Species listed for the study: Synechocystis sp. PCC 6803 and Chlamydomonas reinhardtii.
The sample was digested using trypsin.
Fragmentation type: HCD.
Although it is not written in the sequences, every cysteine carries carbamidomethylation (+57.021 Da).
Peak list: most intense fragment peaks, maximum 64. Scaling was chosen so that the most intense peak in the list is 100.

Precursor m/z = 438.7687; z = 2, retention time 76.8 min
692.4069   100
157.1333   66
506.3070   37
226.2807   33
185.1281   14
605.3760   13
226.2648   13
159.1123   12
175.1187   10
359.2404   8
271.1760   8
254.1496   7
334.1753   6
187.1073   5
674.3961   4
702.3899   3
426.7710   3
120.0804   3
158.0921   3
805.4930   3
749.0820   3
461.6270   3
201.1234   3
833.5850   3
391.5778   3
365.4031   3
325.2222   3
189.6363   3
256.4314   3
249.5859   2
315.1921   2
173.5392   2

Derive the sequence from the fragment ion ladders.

With a charge of 2+, the precursor at m/z 438.7687 amounts to 875.523 Da as a neutral molecule.

The y ions, taken from the C-terminus, build up from water plus a proton (19.018):
y1 175.1187: +156.1009 = R
y3 359.2404: +184.1217 = a mass that would fit A + L/I
y4 506.3070: +147.0666 = F
y5 605.3760: +99.0690 = V
y6 692.4069: +87.0309 = S
y7 805.4930: +113.0861 = L/I
Final y -> MH+: 71.04 = A

Combined: ALSVF[184.1217 Da]R. These steps give only the mass of each gap. Leu and Ile weigh the same, so both are written L.

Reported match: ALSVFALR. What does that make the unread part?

184.1217 = AL (calculated 184.121)
Its calculated mass is 875.523 Da, and the precursor gives 875.523.

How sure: 99%
Explained peaks: immonium F 120.08, a2 157.13, y1-NH3 158.09, internal SV-CO 159.11, y1 175.12, b2 185.13, internal SV 187.11, internal LS 201.12, b3-H2O 254.15, y2-NH3 271.18, internal SVF 334.18, y3 359.24, y4 506.31, y5 605.38, y6-H2O 674.40, y6 692.41, y7 805.49